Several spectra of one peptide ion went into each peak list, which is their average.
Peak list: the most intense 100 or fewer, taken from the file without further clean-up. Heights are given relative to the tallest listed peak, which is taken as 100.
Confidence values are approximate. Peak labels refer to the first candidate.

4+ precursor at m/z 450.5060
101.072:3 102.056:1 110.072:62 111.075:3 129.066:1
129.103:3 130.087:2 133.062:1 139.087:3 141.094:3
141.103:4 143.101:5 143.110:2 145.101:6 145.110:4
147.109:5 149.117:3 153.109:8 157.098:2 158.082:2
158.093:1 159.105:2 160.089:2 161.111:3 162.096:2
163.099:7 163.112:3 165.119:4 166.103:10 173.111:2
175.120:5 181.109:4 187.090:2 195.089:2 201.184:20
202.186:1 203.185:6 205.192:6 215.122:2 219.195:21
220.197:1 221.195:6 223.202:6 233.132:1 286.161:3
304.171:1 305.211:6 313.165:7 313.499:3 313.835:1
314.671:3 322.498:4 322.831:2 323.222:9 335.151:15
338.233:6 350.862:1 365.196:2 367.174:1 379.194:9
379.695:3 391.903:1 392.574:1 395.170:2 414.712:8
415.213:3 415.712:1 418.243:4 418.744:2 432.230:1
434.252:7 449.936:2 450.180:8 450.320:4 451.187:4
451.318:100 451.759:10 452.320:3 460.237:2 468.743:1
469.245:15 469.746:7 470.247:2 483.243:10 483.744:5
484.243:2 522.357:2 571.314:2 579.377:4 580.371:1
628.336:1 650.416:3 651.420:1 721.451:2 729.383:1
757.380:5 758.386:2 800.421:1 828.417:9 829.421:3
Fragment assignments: 522.357 is y2; 579.377 is y3; 650.416 is y4; 721.451 is y5; 434.252 is b1; 571.314 is b2; 286.161 is b2++; 628.336 is b3; 314.671 is b3++; 757.380 is b4; 379.194 is b4++; 828.417 is b5; 414.712 is b5++; 483.243 is b6++; 322.498 is b6+++; 729.383 is a4; 800.421 is a5; 395.170 is int(HGEA); 102.056 is E immonium; 110.072 is H immonium; 305.211 is cleaved tag; 111.075 is H immonium M+1; 322.831 is b6+++ M+1; 379.695 is b4++ M+1; 415.213 is b5++ M+1; 415.712 is b5++ M+2; 483.744 is b6++ M+1; 484.243 is b6++ M+2; 580.371 is y3 M+1; 651.420 is y4 M+1; 758.386 is b4 M+1; 829.421 is b5 M+1
Candidate: [iTRAQ8plex]-EHGEAHIAAGAK[iTRAQ8plex]
How sure: 99%
PTMs: an iTRAQ 8-plex tag on the N-terminus and an iTRAQ 8-plex tag on K12
Calculated mass: 1797.9947 Da
Residues whose order the peaks leave open: A11-K12

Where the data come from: Species sampled: Escherichia coli. MS/MS fragmentation: HCD.